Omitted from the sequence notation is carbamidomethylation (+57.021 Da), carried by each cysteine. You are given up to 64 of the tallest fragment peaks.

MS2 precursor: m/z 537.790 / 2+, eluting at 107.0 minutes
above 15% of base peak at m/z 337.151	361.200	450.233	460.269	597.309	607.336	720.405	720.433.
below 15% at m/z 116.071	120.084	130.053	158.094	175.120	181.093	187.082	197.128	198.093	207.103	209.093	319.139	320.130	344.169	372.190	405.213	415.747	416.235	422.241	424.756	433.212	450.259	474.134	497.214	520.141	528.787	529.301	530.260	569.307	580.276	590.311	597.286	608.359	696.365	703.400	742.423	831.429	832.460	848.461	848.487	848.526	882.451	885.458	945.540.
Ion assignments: 175.120 -> y1 +R | 361.200 -> y2 +W | 460.269 -> y3 +V | 607.336 -> y4 +F | 720.433 -> y5 +L | 848.487 -> y6 +Q | 945.540 -> y7 +P | 158.094 -> y1-NH3 | 344.169 -> y2-NH3 | 590.311 -> y4-NH3 | 703.400 -> y5-NH3 | 416.235 -> y6-NH3++ | 209.093 -> b2-H2O | 337.151 -> b3-H2O | 450.233 -> b4-H2O | 597.309 -> b5-H2O | 696.365 -> b6-H2O | 882.451 -> b7-H2O | 528.787 -> p-H2O++ | 120.084 -> imm. F
Plausible peptides: {"EPQLFVWR": "99%"}
Calculated mass: 1073.5658 Da; Explained intensity: 74%; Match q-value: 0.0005; Neutral mass: 1073.565 Da; Residues whose order the peaks leave open: none

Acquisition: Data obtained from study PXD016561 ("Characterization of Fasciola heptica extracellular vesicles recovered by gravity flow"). Origin (species): Fasciola hepatica. Recorded for this sample: material: extracellular vesicles from excretory-secretory products; time: adult stage, 5 h culture; extract: gravity flow dialysis isolation. Digestion protease: trypsin.